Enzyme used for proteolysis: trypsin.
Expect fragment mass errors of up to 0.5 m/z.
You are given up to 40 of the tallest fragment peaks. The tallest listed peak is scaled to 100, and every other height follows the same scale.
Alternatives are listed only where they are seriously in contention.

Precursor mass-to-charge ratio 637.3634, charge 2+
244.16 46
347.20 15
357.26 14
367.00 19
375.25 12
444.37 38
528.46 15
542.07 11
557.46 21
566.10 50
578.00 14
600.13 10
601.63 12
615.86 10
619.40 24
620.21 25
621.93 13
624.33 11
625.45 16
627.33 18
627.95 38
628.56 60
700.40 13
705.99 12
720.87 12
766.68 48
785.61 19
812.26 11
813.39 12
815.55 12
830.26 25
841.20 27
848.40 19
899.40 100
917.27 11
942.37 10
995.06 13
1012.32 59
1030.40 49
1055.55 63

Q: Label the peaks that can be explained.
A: y2 at 244.16, y3 at 357.26, y4 at 444.37, y5 at 557.46, y7 at 785.61, y8 at 899.40, y10 at 1055.55, y10^2 at 528.46, b4 at 375.25, b8 at 830.26, b10 at 1030.40, b7-NH3 at 700.40, b8-NH3 at 813.39, a4 at 347.20, precursor-H2O^2 at 628.56

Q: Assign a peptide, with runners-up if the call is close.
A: {"AFGVNDIISIPK": 0.99}